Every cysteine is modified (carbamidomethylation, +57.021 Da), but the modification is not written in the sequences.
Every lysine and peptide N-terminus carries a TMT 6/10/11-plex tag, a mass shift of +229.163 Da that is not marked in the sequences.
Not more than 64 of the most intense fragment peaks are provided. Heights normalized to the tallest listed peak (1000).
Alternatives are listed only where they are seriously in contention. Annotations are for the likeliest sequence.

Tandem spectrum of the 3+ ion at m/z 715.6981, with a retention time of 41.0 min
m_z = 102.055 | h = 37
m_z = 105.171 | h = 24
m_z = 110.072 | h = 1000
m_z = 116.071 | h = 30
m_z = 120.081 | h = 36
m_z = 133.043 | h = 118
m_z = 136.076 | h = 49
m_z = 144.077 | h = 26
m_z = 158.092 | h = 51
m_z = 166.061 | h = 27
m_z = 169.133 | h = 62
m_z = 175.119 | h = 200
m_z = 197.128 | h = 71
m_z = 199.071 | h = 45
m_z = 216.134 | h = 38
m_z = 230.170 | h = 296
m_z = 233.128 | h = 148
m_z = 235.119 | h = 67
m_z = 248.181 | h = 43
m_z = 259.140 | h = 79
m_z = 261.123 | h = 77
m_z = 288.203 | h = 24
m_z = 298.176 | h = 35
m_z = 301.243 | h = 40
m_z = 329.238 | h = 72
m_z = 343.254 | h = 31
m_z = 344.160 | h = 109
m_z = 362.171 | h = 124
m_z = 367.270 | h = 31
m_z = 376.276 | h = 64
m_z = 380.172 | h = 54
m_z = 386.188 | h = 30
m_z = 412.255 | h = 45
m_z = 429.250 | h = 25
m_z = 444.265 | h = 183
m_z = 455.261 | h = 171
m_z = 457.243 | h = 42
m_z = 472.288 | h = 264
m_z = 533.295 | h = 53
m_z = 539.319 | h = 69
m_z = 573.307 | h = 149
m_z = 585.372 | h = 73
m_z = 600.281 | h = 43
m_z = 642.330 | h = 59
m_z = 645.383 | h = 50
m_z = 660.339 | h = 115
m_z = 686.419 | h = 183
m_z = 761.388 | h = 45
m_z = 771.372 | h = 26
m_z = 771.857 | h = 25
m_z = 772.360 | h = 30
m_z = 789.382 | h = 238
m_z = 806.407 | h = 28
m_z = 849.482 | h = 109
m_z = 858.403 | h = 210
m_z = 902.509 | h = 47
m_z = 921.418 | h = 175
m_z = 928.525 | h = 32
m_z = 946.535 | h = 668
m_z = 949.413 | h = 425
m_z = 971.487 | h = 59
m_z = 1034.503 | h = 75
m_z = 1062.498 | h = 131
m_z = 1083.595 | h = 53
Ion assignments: {"y1 +R": 175.119, "y4 +PVT": 472.288, "y5 +I": 585.372, "y6 +T": 686.419, "y7 +Y": 849.482, "y8 +P": 946.535, "y9 +H": 1083.595, "b1 +V": 329.238, "b2 +D": 444.265, "b3 +E": 573.307, "b4 +S": 660.339, "b5 +E": 789.382, "b6 +C": 949.413, "b7 +I": 1062.498, "b8²⁺ +H": 600.281, "y1-NH3": 158.092, "y2-NH3": 259.140, "y4-NH3": 455.261, "y8-H2O": 928.525, "y9-H2O²⁺": 533.295, "b4-H2O": 642.330, "b5-H2O": 771.372, "b11-H2O²⁺": 771.857, "a1": 301.243, "a5": 761.388, "a6": 921.418, "a7": 1034.503, "PV-CO internal": 169.133, "PV internal": 197.128, "PY-CO internal": 233.128, "HP internal": 235.119, "PY internal": 261.123, "PVT internal": 298.176, "PYT-H2O internal": 344.160, "PYT internal": 362.171, "imm E": 102.055, "imm H": 110.072, "imm C(cam)": 133.043, "imm Y": 136.076, "whole tag": 230.170, "b11-H2O²⁺ isotope": 772.360}
Proposed peptide: VDESECIHPYTIPVTR
Probability: 0.99
Modifications: only the fixed ones | Elemental formula: C91[13C]4H150N23[15N]O30S | Calculated mass: 2144.0775 Da | Error: -2.3 ppm | Cleavages seen: 13 of 15 | Measured neutral mass: 2144.072 Da

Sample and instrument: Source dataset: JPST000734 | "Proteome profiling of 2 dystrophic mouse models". Source species: Mus musculus. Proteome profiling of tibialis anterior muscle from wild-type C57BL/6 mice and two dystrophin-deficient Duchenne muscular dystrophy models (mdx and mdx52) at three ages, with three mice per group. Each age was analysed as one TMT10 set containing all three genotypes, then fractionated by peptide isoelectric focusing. The proteins underwent trypsin digestion. Spectra were acquired by HCD fragmentation; the instrument was Q Exactive.